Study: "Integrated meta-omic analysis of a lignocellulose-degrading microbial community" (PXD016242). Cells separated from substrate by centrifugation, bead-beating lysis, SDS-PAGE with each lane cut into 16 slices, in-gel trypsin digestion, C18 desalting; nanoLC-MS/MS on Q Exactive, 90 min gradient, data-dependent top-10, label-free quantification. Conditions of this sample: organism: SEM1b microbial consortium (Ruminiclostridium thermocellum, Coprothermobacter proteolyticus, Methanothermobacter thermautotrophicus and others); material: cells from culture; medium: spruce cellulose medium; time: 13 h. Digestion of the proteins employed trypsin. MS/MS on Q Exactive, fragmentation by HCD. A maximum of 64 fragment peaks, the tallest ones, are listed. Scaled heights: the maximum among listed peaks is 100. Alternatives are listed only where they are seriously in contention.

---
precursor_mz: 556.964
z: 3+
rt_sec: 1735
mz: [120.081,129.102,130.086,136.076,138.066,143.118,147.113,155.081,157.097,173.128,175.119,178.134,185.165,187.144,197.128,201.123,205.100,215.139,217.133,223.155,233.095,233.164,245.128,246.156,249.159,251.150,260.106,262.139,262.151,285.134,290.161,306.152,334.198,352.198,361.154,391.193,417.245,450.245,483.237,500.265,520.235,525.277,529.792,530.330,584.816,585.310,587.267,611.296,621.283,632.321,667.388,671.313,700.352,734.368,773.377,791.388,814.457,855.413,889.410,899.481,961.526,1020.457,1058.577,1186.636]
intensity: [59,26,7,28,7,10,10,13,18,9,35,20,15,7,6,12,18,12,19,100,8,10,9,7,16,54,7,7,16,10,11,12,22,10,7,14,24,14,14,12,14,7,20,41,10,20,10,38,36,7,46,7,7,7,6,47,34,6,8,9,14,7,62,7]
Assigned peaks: 175.119 [y1 +R] | 417.245 [y3 +LE] | 530.330 [y4 +I] | 667.388 [y5 +H] | 334.198 [y5++] | 814.457 [y6 +F] | 961.526 [y7 +F] | 1058.577 [y8 +P] | 529.792 [y8++] | 1186.636 [y9 +Q] | 251.150 [b2 +HI] | 352.198 [b3 +T] | 483.237 [b4 +M] | 611.296 [b5 +Q] | 306.152 [b5++] | 855.413 [b7 +PF] | 584.816 [y9-H2O++] | 585.310 [y9-NH3++] | 223.155 [a2] | 187.144 [internal IT-CO] | 197.128 [internal IT-H2O] | 205.100 [internal TM-CO] | 215.139 [internal IT] | 217.133 [internal PF-CO] | 233.095 [internal TM] | 245.128 [internal PF] | 260.106 [internal MQ] | 285.134 [internal FH] | 361.154 [internal TMQ] | 120.081 [imm(F)]
Top hit: HITMQPFFHILER
Confidence in the match: 0.99
Alternatives: none
Modified residues: none
Elemental formula: C78H117N21O18S
Bonds covered: 10 of 12
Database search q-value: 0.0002
Order not fixed by the main ion series: H1-I2, L11-E12